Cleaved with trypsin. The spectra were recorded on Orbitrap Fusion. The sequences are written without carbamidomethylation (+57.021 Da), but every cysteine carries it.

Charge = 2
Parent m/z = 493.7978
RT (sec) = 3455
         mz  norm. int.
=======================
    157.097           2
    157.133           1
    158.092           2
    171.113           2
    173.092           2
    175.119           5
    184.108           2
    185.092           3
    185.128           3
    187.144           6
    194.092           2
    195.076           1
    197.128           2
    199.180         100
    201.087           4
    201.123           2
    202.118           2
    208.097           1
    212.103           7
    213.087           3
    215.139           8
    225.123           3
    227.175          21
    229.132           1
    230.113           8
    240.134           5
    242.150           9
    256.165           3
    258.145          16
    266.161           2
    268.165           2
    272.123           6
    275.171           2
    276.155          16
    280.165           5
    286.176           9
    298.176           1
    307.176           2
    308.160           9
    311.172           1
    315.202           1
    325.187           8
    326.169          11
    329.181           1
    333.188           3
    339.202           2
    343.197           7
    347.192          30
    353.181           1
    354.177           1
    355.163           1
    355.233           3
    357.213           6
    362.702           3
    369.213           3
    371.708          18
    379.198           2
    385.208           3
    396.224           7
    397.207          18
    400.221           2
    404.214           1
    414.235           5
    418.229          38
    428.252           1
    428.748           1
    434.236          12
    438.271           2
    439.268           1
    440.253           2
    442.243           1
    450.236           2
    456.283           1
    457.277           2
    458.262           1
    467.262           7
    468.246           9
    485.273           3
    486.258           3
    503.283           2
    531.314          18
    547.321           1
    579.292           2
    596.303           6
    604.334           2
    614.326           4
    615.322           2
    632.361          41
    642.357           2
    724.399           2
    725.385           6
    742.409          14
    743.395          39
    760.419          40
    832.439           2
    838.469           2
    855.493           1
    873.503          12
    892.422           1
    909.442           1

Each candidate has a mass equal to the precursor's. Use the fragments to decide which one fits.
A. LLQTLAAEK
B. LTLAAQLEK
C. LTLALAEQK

LLQTLAAEK, choice A. Match counts for b and y ions: 11 for A, 3 for B and 4 for C.

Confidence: 99%
Ion assignments: 276.155 is y2+; 347.192 is y3+; 418.229 is y4+; 531.314 is y5+; 266.161 is y5++; 632.361 is y6+; 760.419 is y7+; 873.503 is y8+; 227.175 is b2+; 355.233 is b3+; 456.283 is b4+; 258.145 is y2-H2O+; 329.181 is y3-H2O+; 400.221 is y4-H2O+; 742.409 is y7-H2O+; 743.395 is y7-NH3+; 371.708 is y7-H2O++; 855.493 is y8-H2O+; 428.252 is y8-H2O++; 438.271 is b4-H2O+; 199.180 is a2+; 157.133 is LA-CO internal; 173.092 is AE-CO internal; 185.128 is LA internal; 187.144 is TL-CO internal; 197.128 is TL-H2O internal; 201.087 is AE internal; 202.118 is QT-CO internal; 212.103 is QT-H2O internal; 215.139 is TL internal; 230.113 is QT internal; 242.150 is LQ internal; 256.165 is LAA internal; 268.165 is TLA-H2O internal; 272.123 is AAE internal; 286.176 is TLA internal; 325.187 is LQT-H2O internal; 343.197 is LQT internal; 357.213 is TLAA internal; 385.208 is LAAE internal; 414.235 is QTLA internal